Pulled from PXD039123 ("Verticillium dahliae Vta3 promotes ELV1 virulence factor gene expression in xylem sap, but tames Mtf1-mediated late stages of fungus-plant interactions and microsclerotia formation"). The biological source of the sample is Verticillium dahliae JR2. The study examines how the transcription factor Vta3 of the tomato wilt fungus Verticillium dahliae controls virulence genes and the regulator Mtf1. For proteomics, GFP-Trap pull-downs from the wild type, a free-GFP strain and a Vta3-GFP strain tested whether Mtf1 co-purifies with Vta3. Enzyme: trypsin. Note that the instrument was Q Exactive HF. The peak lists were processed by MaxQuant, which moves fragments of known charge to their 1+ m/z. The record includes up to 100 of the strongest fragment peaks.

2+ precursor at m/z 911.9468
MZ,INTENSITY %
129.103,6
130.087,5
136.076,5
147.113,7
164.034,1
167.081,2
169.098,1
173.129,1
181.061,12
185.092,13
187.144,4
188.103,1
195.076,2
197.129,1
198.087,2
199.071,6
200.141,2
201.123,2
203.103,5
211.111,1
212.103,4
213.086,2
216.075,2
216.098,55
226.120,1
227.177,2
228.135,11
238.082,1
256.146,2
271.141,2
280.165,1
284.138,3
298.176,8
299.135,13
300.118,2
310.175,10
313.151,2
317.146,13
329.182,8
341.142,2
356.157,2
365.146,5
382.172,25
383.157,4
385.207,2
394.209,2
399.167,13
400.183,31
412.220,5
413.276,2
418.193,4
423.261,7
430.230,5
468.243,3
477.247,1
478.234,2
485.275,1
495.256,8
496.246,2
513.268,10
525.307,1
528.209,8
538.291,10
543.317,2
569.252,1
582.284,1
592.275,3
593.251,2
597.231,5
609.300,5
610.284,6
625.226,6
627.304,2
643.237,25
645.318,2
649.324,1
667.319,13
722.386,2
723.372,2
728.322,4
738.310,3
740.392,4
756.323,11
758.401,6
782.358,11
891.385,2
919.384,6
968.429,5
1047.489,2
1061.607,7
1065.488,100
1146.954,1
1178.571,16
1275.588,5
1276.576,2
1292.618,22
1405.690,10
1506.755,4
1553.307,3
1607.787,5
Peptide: SQTTINLPWDEDLYK - secure, 99%
Mods: none
Molecular formula: C82H123N19O28
Precursor error: +0.3 ppm
Precursor neutral mass: 1821.879 Da
Explained peaks: 147.113: y1, 310.175: y2, 423.261: y3, 538.291: y4, 667.319: y5, 782.358: y6, 968.429: y7, 1065.488: y8, 1178.571: y9, 1292.618: y10, 1405.690: y11, 1506.755: y12, 1607.787: y13, 216.098: b2, 317.146: b3, 418.193: b4, 645.318: b6, 758.401: b7, 129.103: y1-H2O, 130.087: y1-NH3, 649.324: y5-H2O, 1047.489: y8-H2O, 1275.588: y10-NH3, 198.087: b2-H2O, 199.071: b2-NH3, 299.135: b3-H2O, 300.118: b3-NH3, 400.183: b4-H2O, 513.268: b5-H2O, 627.304: b6-H2O, 740.392: b7-H2O, 188.103: a2, 185.092: TT-H2O internal, 200.141: IN-CO internal, 203.103: TT internal, 228.135: IN internal, 256.146: PW-CO internal, 284.138: PW internal, 329.182: TIN internal, 399.167: PWD internal, 430.230: TTIN internal, 528.209: PWDE internal, 643.237: PWDED internal, 756.323: PWDEDL internal, 136.076: Y immonium